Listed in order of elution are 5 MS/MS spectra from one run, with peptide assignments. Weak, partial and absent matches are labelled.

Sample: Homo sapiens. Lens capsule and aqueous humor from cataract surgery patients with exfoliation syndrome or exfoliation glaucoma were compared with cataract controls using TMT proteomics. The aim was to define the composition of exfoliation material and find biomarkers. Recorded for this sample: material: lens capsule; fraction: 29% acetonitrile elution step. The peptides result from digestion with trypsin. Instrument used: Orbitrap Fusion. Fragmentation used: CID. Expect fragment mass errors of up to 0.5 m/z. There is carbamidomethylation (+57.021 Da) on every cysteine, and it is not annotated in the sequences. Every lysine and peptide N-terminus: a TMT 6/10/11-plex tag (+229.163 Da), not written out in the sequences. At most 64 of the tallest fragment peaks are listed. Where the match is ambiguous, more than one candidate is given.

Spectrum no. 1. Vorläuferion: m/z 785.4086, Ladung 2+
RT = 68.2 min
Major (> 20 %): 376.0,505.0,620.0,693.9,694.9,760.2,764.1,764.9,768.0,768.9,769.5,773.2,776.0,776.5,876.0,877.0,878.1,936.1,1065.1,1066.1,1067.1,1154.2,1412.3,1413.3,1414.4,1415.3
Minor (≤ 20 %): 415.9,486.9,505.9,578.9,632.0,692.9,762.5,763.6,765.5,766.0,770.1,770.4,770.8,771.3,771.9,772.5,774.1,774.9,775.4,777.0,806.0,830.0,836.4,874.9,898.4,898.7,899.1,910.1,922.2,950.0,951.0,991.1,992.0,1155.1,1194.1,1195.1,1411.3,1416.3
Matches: {"WYNAWN[Deamidated]EK": "90%", "WYN[Deamidated]AWNEK": "5%"}
Positional isomers that this scan does not fully resolve.
Precursor neutral mass: 1568.803 Da
Fragment matches for the first candidate:
m/z 376.0: y1
m/z 415.9: b1
m/z 486.9: y2-H2O or y6-H2O²⁺
m/z 505.0: y2
m/z 505.9: y2 M+1
m/z 578.9: b2
m/z 620.0: y3
m/z 692.9: b3
m/z 764.1: b4
m/z 776.5: precursor-H2O²⁺
m/z 806.0: y4
m/z 877.0: y5
m/z 878.1: y5 M+1
m/z 922.2: a5
m/z 950.0: b5
m/z 991.1: y6
m/z 1065.1: b6
m/z 1154.2: y7
m/z 1155.1: y7 M+1
m/z 1194.1: b7

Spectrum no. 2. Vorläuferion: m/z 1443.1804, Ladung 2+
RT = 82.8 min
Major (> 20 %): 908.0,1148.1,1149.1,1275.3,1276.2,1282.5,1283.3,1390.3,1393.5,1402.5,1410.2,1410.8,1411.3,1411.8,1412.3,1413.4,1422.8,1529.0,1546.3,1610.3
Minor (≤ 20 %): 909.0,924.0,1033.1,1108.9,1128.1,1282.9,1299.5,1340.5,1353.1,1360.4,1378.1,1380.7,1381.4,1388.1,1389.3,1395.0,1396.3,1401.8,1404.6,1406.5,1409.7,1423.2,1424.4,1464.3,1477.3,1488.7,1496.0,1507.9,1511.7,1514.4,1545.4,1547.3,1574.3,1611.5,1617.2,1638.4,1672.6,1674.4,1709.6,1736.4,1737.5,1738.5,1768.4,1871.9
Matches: none found
Precursor neutral mass: 2884.346 Da

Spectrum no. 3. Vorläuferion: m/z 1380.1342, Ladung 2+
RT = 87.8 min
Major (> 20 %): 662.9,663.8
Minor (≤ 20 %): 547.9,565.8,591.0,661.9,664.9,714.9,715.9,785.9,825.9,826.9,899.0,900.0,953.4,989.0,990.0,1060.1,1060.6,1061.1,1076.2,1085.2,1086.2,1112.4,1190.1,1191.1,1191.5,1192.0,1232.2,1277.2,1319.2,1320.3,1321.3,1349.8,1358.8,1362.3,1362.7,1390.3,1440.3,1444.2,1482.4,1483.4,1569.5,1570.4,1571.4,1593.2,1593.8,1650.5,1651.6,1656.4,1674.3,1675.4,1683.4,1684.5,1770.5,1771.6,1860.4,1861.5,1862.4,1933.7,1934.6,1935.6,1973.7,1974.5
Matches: {"GTCN[Deamidated]YYSNSYSFWLASLNPER": "80%", "GTCNYYSN[Deamidated]SYSFWLASLNPER": "15%"}
Positional isomers that this scan does not fully resolve.
Precursor neutral mass: 2758.254 Da
Fragment matches for the first candidate:
m/z 547.9: b3
m/z 662.9: b4
m/z 663.8: b4 M+1
m/z 714.9: y6
m/z 825.9: b5
m/z 826.9: b5 M+1
m/z 899.0: y8
m/z 900.0: y8 M+1
m/z 989.0: b6
m/z 990.0: b6 M+1
m/z 1076.2: b7
m/z 1085.2: y9
m/z 1086.2: y9 M+1
m/z 1190.1: b8
m/z 1232.2: y10
m/z 1277.2: b9
m/z 1319.2: y11
m/z 1320.3: y11 M+1
m/z 1440.3: b10
m/z 1482.4: y12
m/z 1483.4: y12 M+1
m/z 1569.5: y13
m/z 1570.4: y13 M+1
m/z 1656.4: b12-H2O
m/z 1674.3: b12
m/z 1675.4: b12 M+1
m/z 1683.4: y14
m/z 1770.5: y15
m/z 1771.6: y15 M+1
m/z 1860.4: b13
m/z 1861.5: b13 M+1
m/z 1933.7: y16
m/z 1934.6: y16 M+1
m/z 1973.7: b14
m/z 1974.5: b14 M+1

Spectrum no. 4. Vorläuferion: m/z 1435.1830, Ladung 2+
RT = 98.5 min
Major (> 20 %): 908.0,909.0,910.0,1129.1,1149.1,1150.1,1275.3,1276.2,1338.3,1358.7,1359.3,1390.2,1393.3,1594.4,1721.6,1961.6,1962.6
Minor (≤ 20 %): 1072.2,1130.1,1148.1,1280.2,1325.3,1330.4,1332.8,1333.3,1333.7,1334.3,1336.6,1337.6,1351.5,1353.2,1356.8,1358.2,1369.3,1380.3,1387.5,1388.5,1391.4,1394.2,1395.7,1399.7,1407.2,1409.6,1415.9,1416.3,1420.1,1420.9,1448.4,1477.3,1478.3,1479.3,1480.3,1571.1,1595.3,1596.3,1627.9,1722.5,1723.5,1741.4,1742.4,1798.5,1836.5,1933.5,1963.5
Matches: no reliable match
Precursor neutral mass: 2868.351 Da

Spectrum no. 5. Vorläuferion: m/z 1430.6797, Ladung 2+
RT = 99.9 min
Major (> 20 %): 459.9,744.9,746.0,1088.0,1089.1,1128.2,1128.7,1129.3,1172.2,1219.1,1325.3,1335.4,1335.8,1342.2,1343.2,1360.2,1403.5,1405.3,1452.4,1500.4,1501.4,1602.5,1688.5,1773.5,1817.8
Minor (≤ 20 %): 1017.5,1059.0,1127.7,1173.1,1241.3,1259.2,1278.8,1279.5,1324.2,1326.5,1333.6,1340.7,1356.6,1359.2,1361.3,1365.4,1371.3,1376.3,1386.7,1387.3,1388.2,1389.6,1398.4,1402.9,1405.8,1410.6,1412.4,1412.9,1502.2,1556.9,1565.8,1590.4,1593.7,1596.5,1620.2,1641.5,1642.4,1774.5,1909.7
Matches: not identified
Precursor neutral mass: 2859.345 Da